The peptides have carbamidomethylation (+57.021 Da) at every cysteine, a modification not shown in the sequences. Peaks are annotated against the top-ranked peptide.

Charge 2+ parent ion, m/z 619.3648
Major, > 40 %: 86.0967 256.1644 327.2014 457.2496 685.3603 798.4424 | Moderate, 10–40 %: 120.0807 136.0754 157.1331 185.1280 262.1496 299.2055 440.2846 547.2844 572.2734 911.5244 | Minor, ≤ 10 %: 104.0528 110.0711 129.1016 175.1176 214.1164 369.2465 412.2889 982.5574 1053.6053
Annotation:
  175.1176 y(1) +R
  457.2496 y(4) +PQG
  572.2734 y(5) +D
  685.3603 y(6) +I
  798.4424 y(7) +L
  911.5244 y(8) +L
  982.5574 y(9) +A
  1053.6053 y(10) +A
  185.1280 b(2) +IA
  256.1644 b(3) +A
  327.2014 b(4) +A
  440.2846 b(5) +L
  157.1331 a(2)
  299.2055 a(4)
  412.2889 a(5)
  214.1164 internal AAA
  369.2465 internal AALL
  86.0967 imm L/I
Proposed peptide: IAAALLIDPQGR
Chance of being right: 0.99
Calculated mass: 1236.7190 Da
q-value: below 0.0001
Protein match: MutT/nudix family protein (PP_1062, Q88NZ1)
Protein positions: 7-18
Order taken from the database: I1-A2, P9-G11

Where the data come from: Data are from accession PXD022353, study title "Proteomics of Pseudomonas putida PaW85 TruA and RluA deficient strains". Sample organism: Pseudomonas putida KT2440. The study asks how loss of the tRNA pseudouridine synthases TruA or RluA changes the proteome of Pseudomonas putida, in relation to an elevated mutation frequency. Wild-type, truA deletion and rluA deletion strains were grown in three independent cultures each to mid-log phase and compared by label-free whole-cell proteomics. The peptides result from digestion with trypsin. For these measurements the instrument was LTQ Orbitrap XL.